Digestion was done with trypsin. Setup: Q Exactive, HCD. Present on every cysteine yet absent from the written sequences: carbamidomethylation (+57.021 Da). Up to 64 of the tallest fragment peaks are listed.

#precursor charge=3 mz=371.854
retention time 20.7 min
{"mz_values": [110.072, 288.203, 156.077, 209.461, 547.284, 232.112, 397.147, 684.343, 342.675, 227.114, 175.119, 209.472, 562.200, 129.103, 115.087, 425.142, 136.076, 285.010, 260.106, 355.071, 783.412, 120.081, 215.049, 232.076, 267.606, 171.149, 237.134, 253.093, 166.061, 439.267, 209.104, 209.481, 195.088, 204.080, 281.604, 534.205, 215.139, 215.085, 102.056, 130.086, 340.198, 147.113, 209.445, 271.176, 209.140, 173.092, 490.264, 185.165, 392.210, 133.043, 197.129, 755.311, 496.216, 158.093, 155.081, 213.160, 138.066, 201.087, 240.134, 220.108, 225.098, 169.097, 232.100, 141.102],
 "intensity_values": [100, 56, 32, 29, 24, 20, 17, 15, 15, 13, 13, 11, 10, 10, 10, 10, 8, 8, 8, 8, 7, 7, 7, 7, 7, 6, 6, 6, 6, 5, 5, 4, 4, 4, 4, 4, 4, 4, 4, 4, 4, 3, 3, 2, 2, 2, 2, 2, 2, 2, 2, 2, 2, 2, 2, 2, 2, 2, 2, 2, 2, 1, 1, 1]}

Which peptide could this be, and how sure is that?
  ACVVHGSDLR - high

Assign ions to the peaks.
- 175.119: y1
- 288.203: y2
- 490.264: y4
- 547.284: y5
- 684.343: y6
- 342.675: y6²⁺
- 783.412: y7
- 392.210: y7²⁺
- 232.076: b2
- 158.093: y1-NH3
- 271.176: y2-NH3
- 204.080: a2
- 195.088: HG internal
- 209.140: VH-CO internal
- 232.112: CV-CO internal
- 237.134: VH internal
- 260.106: CV internal
- 397.147: HGSD internal
- 110.072: H immonium
- 133.043: C(cam) immonium

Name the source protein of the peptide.
Cation_ATPase_N domain-containing protein (A0A1I8IUH4), residues 549 to 558; number of other genes with the same peptide: 9.

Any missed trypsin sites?
Missed sites: 0.

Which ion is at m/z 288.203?
Peak m/z 288.203 -> y2: the last 2 residues (LR), charge 1+.